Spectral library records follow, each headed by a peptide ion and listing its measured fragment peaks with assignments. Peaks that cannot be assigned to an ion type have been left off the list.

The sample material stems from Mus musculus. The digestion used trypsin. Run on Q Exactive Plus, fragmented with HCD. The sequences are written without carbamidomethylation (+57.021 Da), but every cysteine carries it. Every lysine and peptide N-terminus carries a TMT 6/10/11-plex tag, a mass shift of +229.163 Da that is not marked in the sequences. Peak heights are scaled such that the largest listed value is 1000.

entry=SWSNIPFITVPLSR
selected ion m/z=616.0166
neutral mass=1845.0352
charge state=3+
# Peak m/z, Rel. Int., Annotation
120.081, 396, immonium F
159.091, 150, immonium W
175.118, 284, y(1)
183.149, 115, int(IP-CO)
211.143, 95, int(IP)
217.133, 544, int(PF-CO)
230.169, 355, intact tag
245.127, 471, int(PF)
317.201, 159, b(1)
358.210, 87, y(3)-NH3
455.259, 196, y(4)-NH3
472.286, 457, y(4)
503.279, 135, b(2)
571.352, 171, y(5)
572.300, 108, b(3)-H2O
590.311, 209, b(3)
672.401, 394, y(6)
676.359, 213, a(4)
686.346, 129, b(4)-H2O
704.353, 1000, b(4)
785.484, 240, y(7)
789.442, 166, a(5)
817.436, 259, b(5)
932.552, 142, y(8)
1029.604, 259, y(9)
Confidence in the match: high, 99%

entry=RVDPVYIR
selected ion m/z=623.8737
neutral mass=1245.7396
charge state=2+
# Peak m/z, Rel. Int., Annotation
112.087, 39, immonium R-NH3
136.075, 157, immonium Y
158.092, 73, y(1)-NH3
169.133, 74, int(PV-CO)
175.118, 495, y(1)
197.128, 108, int(PV)
230.169, 87, intact tag
249.159, 98, int(YI-CO)
271.175, 59, y(2)-NH3
277.154, 44, int(YI)
288.202, 33, y(2)
349.212, 35, b(4)^2
360.190, 129, int(PVY)
386.270, 136, b(1)
398.746, 64, b(5)^2
434.238, 89, y(3)-NH3
480.277, 70, b(6)^2
485.338, 37, b(2)
583.338, 314, b(3)-NH3
600.365, 694, b(3)
615.362, 295, p-NH3^2
630.358, 43, y(5)-NH3
647.385, 1000, y(5)
779.458, 60, b(5)-NH3
796.485, 35, b(5)
931.552, 46, a(6)
959.547, 68, b(6)
Confidence in the match: high, 99%

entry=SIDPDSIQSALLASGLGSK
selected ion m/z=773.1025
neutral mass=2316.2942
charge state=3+
# Peak m/z, Rel. Int., Annotation
101.071, 110, immonium Q
198.086, 516, int(QS-H2O)
216.097, 109, int(QS)
230.169, 504, intact tag
242.148, 135, int(IQ)
376.274, 469, y(1)
430.284, 82, b(2)
463.305, 438, y(2)
520.327, 1000, y(3)
545.310, 705, b(3)
633.410, 232, y(4)
690.431, 422, y(5)
757.387, 245, b(5)
777.462, 380, y(6)
826.409, 423, b(6)-H2O
844.420, 631, b(6)
848.498, 258, y(7)
929.510, 68, a(7)
939.492, 135, b(7)-H2O
957.503, 467, b(7)
961.583, 108, y(8)
1085.561, 78, b(8)
1243.630, 84, b(10)
Confidence in the match: high, 99%